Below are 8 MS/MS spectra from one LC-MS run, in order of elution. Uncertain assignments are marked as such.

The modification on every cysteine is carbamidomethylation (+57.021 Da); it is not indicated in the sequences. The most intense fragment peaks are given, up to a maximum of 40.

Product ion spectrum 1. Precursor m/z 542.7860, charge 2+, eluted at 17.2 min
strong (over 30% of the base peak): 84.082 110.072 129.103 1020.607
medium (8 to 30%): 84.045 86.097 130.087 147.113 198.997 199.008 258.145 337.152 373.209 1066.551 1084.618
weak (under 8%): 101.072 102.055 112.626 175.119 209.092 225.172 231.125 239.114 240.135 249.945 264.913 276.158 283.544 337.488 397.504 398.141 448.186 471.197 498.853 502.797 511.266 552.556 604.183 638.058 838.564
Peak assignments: no ion series assigned
Proposed peptide: no confident match
Precursor neutral mass: 1083.557 Da

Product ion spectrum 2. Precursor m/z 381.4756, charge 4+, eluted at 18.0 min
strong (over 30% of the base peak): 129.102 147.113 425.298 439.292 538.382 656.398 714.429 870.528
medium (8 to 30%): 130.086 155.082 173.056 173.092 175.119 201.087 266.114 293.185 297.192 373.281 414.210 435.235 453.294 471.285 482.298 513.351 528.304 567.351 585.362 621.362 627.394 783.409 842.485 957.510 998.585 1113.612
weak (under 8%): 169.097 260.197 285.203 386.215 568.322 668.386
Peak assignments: 147.11 y1, 260.20 y2, 373.28 y3, 435.24 b4, 129.10 y1-H2O, 130.09 y1-NH3
Proposed peptide: HLPSRTETNLLLK picked at isotope +1 [strong, 85%]
Bonds covered: 4 of 12; Precursor neutral mass: 1521.873 Da (M+1 peak)

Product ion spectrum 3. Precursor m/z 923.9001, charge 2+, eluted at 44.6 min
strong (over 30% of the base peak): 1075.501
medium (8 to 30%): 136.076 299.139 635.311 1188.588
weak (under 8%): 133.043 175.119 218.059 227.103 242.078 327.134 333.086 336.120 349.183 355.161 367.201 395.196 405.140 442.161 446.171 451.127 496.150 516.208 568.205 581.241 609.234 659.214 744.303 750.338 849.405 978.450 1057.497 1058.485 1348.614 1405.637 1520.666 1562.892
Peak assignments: no ion series assigned
Proposed peptide: none found
Precursor neutral mass: 1845.786 Da

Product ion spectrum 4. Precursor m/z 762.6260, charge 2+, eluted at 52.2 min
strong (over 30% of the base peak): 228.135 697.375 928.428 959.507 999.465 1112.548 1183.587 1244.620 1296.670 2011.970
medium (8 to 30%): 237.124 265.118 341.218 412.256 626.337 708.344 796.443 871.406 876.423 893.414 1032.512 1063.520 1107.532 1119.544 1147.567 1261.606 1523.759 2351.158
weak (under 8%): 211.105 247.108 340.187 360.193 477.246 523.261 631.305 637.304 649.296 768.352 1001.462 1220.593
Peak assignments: no ion series assigned
Proposed peptide: unidentified
Precursor neutral mass: 1523.237 Da

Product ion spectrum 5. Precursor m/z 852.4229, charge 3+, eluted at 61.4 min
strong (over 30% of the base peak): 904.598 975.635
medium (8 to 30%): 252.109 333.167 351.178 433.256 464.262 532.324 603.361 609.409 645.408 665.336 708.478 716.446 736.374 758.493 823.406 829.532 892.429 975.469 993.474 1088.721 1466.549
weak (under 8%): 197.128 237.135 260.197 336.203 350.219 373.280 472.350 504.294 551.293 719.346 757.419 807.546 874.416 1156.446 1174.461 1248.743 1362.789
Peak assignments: no ion series assigned
Proposed peptide: none found
Precursor neutral mass: 2554.247 Da

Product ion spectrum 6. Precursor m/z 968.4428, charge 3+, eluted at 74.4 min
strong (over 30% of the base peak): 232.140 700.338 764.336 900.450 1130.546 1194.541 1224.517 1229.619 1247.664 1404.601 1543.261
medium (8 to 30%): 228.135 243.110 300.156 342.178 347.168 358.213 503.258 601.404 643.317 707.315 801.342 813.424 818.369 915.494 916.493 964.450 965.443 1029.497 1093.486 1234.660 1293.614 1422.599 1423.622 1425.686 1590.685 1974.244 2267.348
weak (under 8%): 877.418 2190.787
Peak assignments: no ion series assigned
Proposed peptide: not identified
Precursor neutral mass: 2902.307 Da
Seems to contain ions of: TPDYNNLFSGDPTWVTESIGGM[Oxidation]GVDGR/3 at m/z 967.78, with 232.14 y2, 347.17 y3, 503.26 y5, 707.32 y7, 764.34 y8, 818.37 b7, 877.42 y9, 964.45 y10, 1194.54 y12, 1224.52 b11, 1293.61 y13

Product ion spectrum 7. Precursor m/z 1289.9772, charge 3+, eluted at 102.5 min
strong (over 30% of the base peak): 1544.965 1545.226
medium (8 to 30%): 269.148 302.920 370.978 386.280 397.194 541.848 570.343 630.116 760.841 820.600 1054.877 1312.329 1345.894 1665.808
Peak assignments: no ion series assigned
Proposed peptide: no confident match
Precursor neutral mass: 3866.910 Da

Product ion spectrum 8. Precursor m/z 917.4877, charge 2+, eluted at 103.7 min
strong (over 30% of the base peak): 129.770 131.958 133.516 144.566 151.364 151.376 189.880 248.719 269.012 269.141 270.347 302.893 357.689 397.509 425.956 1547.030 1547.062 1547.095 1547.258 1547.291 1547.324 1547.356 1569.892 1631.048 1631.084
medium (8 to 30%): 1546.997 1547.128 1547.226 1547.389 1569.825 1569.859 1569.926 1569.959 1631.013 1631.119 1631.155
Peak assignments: no ion series assigned
Proposed peptide: none found
Precursor neutral mass: 1832.961 Da

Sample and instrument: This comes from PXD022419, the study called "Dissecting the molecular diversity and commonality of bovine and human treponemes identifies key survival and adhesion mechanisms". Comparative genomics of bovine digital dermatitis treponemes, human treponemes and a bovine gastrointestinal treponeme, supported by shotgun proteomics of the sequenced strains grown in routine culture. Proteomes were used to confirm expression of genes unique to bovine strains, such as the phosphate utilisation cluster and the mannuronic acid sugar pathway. Sample conditions: organism: Treponema phagedenis; material: cell pellet. Protease: trypsin. Run on Q Exactive.